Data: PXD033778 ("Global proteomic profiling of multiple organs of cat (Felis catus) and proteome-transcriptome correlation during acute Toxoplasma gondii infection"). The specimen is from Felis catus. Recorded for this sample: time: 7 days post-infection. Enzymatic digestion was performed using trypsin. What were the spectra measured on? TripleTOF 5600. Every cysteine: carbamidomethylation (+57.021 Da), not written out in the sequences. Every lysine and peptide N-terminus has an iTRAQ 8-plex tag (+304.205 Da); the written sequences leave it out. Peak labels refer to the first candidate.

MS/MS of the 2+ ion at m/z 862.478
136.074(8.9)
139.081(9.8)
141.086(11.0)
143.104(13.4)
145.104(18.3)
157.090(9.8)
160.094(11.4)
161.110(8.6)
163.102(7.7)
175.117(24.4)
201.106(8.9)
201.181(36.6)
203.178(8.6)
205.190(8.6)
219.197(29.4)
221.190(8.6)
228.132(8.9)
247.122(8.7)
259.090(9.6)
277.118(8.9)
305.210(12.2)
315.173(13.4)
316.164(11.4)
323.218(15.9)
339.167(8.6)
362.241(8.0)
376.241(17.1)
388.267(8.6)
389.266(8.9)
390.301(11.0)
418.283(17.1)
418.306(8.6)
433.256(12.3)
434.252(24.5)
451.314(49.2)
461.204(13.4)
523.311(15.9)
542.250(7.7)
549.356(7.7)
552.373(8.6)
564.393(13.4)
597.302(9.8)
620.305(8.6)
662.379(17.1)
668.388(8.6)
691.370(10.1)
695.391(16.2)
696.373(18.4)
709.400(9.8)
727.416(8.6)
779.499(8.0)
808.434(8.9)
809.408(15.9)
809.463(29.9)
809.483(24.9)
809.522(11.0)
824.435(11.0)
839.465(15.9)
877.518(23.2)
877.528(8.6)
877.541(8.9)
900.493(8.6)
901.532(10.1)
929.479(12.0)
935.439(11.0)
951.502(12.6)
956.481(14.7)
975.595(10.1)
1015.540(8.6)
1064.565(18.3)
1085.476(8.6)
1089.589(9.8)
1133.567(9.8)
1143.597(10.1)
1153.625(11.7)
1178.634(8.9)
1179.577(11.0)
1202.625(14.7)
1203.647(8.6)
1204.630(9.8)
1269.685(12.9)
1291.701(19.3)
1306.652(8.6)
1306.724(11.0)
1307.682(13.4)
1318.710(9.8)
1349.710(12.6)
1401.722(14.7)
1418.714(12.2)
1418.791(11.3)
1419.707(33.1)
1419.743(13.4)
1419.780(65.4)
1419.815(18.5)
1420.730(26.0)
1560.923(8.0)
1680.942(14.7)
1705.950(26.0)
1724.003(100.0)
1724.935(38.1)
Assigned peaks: Y immonium 136.074; y1 175.117; whole tag 305.210; a1 390.301; b3 709.400; b4 824.435; y7 900.493; y8 1015.540; y9 1143.597; y10 1306.652; b9-H2O 1418.714; b9-NH3 1419.707
Potential peptides:
1. LYQDQLQGWIR, probability 90%
PTMs: only the fixed ones | Elemental formula: C72[13C]7H122N21[15N]O21 | Intensity explained: 11% | Bond coverage: 5 of 10 | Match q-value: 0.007 | Taxon: Felis catus | Stretches of unproven order: Q5-I10